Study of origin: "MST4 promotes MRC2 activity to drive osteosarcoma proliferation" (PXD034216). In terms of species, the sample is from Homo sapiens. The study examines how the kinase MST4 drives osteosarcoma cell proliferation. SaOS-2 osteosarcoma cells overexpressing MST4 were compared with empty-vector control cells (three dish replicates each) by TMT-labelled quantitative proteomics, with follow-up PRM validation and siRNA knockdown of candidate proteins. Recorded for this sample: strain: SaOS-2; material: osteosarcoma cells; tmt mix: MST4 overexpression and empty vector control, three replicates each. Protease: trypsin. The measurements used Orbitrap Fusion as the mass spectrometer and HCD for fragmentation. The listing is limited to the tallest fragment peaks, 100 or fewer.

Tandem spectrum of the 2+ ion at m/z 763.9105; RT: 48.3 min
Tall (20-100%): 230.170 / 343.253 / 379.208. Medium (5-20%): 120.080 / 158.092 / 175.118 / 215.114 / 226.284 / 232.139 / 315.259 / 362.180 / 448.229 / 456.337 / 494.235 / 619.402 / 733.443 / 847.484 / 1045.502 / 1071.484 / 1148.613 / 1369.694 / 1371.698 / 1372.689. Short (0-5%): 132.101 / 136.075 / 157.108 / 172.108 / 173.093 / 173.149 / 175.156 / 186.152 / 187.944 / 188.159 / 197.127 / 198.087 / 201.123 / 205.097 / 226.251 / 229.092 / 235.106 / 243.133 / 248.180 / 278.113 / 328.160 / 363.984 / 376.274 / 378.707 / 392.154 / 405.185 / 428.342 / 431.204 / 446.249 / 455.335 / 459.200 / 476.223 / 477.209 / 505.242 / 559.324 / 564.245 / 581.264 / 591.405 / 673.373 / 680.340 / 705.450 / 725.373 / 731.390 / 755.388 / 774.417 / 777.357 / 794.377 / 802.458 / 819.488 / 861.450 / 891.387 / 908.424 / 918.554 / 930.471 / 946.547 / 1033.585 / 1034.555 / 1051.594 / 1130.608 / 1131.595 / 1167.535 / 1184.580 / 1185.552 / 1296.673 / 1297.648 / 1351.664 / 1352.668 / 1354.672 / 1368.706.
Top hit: [TMT6plex]-LLYNNVSN[Deamidated]FGR [secure, 99%]
Mods: a TMT 6/10/11-plex tag on the N-terminus and deamidation on N8; Chemical formula: C66[13C]4H108N17[15N]O20; Bond coverage: 10 of 10; Protein's organism: Homo sapiens; Order not fixed by the main ion series: none
Peak assignments: 120.080 [immonium F] | 136.075 [immonium Y] | 157.108 [y1-H2O] | 158.092 [y1-NH3] | 175.118 [y1] | 205.097 [internal FG] | 215.114 [y2-NH3] | 229.092 [internal NN] | 230.170 [whole tag] | 232.139 [y2] | 278.113 [internal YN] | 315.259 [a1] | 328.160 [internal NNV] | 343.253 [b1] | 362.180 [y3-NH3] | 379.208 [y3] | 392.154 [internal YNN] | 428.342 [a2] | 456.337 [b2] | 476.223 [y4-H2O] | 477.209 [y4-NH3] | 494.235 [y4] | 505.242 [internal LYNN] | 564.245 [y5-NH3] | 581.264 [y5] | 591.405 [a3] | 619.402 [b3] | 680.340 [y6] | 705.450 [a4] | 733.443 [b4] | 777.357 [y7-NH3] | 794.377 [y7] | 819.488 [a5] | 847.484 [b5] | 891.387 [y8-NH3] | 908.424 [y8] | 918.554 [a6] | 946.547 [b6] | 1033.585 [b7] | 1071.484 [y9] | 1130.608 [b8-H2O] | 1131.595 [b8-NH3] | 1148.613 [b8] | 1167.535 [y10-NH3]